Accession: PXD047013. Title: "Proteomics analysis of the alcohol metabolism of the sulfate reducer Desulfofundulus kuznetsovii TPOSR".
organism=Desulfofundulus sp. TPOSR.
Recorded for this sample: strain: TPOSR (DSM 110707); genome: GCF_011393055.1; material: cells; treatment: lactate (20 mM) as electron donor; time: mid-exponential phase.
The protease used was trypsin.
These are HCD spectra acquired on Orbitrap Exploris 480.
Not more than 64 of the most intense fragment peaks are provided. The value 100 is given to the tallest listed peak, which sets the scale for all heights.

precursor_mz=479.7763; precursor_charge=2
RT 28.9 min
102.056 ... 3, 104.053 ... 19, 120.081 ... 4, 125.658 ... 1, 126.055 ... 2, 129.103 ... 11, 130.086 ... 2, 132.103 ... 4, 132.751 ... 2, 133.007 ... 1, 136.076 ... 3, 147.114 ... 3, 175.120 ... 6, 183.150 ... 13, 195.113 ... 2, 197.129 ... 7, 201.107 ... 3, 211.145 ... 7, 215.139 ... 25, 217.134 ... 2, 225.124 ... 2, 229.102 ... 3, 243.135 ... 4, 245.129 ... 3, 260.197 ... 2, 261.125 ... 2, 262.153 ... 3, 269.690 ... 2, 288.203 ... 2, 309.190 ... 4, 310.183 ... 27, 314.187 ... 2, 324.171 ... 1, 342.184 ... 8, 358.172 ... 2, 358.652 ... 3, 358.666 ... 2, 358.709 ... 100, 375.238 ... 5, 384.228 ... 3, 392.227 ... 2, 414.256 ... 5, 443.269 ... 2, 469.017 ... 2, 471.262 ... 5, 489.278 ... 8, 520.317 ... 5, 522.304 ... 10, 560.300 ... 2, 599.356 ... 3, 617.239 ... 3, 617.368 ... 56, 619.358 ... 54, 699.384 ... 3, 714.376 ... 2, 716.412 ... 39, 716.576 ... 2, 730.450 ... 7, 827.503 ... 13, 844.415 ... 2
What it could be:
#1 MPLPPYIK - 0.99
Elemental formula: C47H75N9O10S
Calculated mass: 957.5358 Da
Precursor error: +2.4 ppm
Bond coverage: 6 of 7
Measured neutral mass: 957.538 Da
Ion assignments: 147.114 -> y1, 260.197 -> y2, 520.317 -> y4, 617.368 -> y5, 309.190 -> y5++, 730.450 -> y6, 827.503 -> y7, 414.256 -> y7++, 229.102 -> b2, 342.184 -> b3, 129.103 -> y1-H2O, 130.086 -> y1-NH3, 324.171 -> b3-H2O, 201.107 -> a2, 314.187 -> a3, 471.262 -> precursor-NH3++, 104.053 -> imm M, 136.076 -> imm Y